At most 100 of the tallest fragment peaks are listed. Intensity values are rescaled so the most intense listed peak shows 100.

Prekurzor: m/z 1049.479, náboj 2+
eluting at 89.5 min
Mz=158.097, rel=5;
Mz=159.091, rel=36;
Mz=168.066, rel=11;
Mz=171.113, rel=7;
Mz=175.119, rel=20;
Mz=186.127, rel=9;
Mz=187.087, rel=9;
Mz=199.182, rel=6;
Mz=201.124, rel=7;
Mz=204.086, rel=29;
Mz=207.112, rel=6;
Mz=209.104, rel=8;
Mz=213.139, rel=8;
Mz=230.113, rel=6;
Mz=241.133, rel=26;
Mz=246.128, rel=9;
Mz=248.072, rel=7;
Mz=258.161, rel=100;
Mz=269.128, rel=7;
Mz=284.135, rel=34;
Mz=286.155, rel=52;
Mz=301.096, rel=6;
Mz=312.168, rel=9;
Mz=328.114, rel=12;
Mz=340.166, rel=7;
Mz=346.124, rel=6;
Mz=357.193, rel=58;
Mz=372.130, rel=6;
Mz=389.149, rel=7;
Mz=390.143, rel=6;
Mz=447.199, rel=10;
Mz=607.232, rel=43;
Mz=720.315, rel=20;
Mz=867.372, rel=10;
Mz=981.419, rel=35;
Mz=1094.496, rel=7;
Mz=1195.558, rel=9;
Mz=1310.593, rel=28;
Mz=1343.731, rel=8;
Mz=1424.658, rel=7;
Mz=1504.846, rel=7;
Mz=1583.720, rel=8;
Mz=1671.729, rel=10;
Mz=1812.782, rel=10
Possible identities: {"WVAASC[Carbamidomethyl]VETINFLC[Carbamidomethyl]YHAG": "confident"}
Modified residues: carbamidomethylation on C6 and carbamidomethylation on C14; Molecular formula: C94H136N24O27S2; Calculated monoisotopic mass: 2096.9448 Da; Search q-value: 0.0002; Organism: Dreissena polymorpha; Residues the ladder does not order: W1-V2, A4-S5, C6-E8, H16-G18
Fragment matches: 258.161 a2; 357.193 b3; 286.155 b2; 607.232 y5; 159.091 W immonium; 981.419 y8; 284.135 y3; 720.315 y6; 1812.782 y16; 867.372 y7; 447.199 y4; 1195.558 y10; 1583.720 y13; 209.104 internal HA; 1094.496 y9; 389.149 internal C[Carbamidomethyl]VE; 171.113 internal VA; 248.072 internal SC[Carbamidomethyl]; 390.143 internal AASC[Carbamidomethyl]; 230.113 internal AAS

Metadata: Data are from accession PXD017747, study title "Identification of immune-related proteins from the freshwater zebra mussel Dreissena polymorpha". Source organism: Dreissena polymorpha. Peptides were produced with trypsin as the protease. Recorded on Q Exactive HF.